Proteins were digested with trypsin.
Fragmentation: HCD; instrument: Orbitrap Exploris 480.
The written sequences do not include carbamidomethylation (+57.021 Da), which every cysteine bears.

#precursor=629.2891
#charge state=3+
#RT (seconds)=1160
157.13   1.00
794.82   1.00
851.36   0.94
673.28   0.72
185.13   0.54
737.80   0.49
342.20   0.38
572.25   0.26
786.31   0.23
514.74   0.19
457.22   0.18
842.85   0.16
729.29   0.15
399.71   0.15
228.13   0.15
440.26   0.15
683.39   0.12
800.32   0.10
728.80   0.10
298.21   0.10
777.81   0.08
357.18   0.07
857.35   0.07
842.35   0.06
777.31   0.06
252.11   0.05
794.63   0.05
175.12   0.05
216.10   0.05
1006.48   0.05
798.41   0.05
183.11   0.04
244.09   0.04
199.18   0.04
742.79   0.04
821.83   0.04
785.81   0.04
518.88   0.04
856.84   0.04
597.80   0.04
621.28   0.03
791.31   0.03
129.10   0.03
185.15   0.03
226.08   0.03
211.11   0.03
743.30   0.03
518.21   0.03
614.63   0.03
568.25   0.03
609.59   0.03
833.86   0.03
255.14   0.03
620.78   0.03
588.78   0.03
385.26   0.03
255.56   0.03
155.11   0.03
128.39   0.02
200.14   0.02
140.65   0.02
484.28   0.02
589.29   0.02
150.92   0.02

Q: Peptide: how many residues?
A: Its length is 17 residues.

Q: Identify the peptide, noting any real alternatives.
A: AILNESDDDDDSRPAPR
How sure: secure
Next best: none

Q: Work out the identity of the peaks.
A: 157.13 a2 | 794.82 y14^2 | 851.36 y15^2 | 673.28 y12^2 | 185.13 b2 | 737.80 y13^2 | 342.20 y6^2 | 572.25 y10^2 | 786.31 y14-NH3^2 | 514.74 y9^2 | 457.22 y8^2 | 842.85 y15-NH3^2 | 729.29 y13-NH3^2 | 399.71 y7^2 | 228.13 int(LN) | 440.26 y4 | 683.39 y6 | 728.80 y13-H2O^2 | 298.21 b3 | 357.18 int(LNE) | 842.35 y15-H2O^2 | 175.12 y1 | 216.10 int(NE-CO) | 798.41 y7 | 244.09 int(NE) | 785.81 y14-H2O^2 | 226.08 int(NE-H2O) | 255.14 y2-NH3 | 200.14 int(LN-CO)

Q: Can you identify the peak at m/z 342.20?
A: What appears at m/z 342.20 is y6^2, namely the last 6 residues (SRPAPR), charge 2+.

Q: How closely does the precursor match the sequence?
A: Using the theoretical m/z of 629.2889, one obtains an error of +0.3 ppm.

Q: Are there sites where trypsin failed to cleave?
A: None.

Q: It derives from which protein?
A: RNA polymerase-associated protein LEO1 (leo-1, Q17431), residues 42 to 58.